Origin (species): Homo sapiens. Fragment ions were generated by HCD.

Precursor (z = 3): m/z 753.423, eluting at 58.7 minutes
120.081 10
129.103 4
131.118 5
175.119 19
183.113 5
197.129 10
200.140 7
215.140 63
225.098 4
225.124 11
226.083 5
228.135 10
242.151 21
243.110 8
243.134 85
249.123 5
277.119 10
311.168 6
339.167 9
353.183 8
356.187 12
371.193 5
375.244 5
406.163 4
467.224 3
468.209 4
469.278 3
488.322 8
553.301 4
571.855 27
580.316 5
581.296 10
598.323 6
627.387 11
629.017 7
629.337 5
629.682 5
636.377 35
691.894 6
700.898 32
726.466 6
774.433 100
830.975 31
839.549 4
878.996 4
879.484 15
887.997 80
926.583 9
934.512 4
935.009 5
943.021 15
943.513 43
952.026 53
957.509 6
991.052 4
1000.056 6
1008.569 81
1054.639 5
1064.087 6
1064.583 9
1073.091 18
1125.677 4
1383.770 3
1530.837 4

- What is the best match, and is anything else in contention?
  IEIQNIFEEAQSLVREKIV [firm, 99%]

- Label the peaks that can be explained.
  571.855 y10++
636.377 y11++
700.898 y12++
774.433 y13++
830.975 y14++
887.997 y15++
952.026 y16++
1008.569 y17++
1073.091 y18++
243.134 b2
598.323 b5
627.387 y5-NH3
839.549 y7-NH3
926.583 y8-NH3
1054.639 y9-NH3
1125.677 y10-NH3
1383.770 y12-NH3
691.894 y12-H2O++
1530.837 y13-NH3
878.996 y15-H2O++
879.484 y15-NH3++
943.021 y16-H2O++
943.513 y16-NH3++
1000.056 y17-NH3++
1064.087 y18-H2O++
1064.583 y18-NH3++
225.124 b2-H2O
580.316 b5-H2O
581.296 b5-NH3
215.140 a2
200.140 NI-CO internal
228.135 NI internal
242.151 IQ internal
243.110 QN internal
249.123 FE-CO internal
277.119 FE internal
406.163 FEE internal
469.278 IQNI internal
120.081 imm F

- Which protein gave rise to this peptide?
  BAG family molecular chaperone regulator 5 (BAG5, Q9UL15), residues 92 to 110.